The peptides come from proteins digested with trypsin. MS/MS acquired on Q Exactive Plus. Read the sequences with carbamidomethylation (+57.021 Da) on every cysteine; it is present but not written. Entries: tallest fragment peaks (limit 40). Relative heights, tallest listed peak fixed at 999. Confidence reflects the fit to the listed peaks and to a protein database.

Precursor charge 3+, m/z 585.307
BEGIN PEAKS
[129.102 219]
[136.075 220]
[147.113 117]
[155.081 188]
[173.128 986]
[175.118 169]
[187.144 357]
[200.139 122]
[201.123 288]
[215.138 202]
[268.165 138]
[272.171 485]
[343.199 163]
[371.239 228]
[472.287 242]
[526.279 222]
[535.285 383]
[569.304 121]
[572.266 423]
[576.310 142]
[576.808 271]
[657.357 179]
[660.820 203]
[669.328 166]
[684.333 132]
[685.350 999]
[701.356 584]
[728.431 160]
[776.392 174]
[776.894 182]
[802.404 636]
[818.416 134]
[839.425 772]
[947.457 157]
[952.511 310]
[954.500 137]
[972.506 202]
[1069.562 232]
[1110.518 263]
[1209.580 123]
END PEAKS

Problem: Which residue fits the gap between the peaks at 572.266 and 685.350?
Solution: Difference 113.084, in line with leucine or isoleucine (L/I) (residue mass 113.084).

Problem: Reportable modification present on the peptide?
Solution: No modifications to list.

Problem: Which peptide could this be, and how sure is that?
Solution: KGEQEIPGLTDNTVPR - 0.99

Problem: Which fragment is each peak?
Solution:
155.081  internal-PG
173.128  internal-TV-CO
175.118  y1
187.144  internal-LT-CO
201.123  internal-TV
215.138  internal-LT
268.165  internal-IPG
272.171  y2
371.239  y3
472.287  y4
526.279  y10-H2O^2
535.285  y10^2
569.304  y5-NH3
572.266  b5
657.357  a6
684.333  y6-NH3
685.350  b6
701.356  y6
802.404  y7
839.425  b8
952.511  b9
954.500  y9-H2O
972.506  y9
1069.562  y10

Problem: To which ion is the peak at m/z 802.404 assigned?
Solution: The annotation at m/z 802.404 is y7, which stands for the last 7 residues (TDNTVPR), charge 1+.

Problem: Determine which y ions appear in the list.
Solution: y1, y2, y3, y4, y6, y7, y9 and y10.